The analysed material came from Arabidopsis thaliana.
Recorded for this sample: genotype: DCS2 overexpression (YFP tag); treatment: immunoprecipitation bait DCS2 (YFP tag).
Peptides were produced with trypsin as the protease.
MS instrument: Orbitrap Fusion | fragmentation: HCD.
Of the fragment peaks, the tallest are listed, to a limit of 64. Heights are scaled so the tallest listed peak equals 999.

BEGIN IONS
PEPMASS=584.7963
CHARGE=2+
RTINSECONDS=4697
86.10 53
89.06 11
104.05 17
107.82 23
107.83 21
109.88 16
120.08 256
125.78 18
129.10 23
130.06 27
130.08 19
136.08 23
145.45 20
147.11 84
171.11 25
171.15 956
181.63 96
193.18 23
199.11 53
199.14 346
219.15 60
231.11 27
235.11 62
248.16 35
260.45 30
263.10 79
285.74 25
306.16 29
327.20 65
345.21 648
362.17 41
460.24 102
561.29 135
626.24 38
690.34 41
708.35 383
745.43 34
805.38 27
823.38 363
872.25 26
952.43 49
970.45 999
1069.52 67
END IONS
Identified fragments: y1 +K at 147.11 | y2 +T at 248.16 | y3 +P at 345.21 | y4 +D at 460.24 | y5 +T at 561.29 | y6 +F at 708.35 | y7 +D at 823.38 | y8 +F at 970.45 | y9 +V at 1069.52 | b2 +VV at 199.14 | y1-H2O at 129.10 | y1-NH3 at 130.08 | y3-H2O at 327.20 | y6-H2O at 690.34 | y7-H2O at 805.38 | y8-H2O at 952.43 | a2 at 171.15 | PT-CO internal at 171.11 | PT internal at 199.11 | FD-CO internal at 235.11 | FD internal at 263.10 | VFD internal at 362.17 | immonium F at 120.08
Sequences that fit:
1. VVFDFTDPTK, probability 0.99
PTMs: none
Elemental formula: C55H81N11O17
Precursor mass error: -2.7 ppm
Share of listed intensity explained: 89%
Bond coverage: 9 of 9
Precursor neutral mass: 1167.578 Da
Stretches of unproven order: none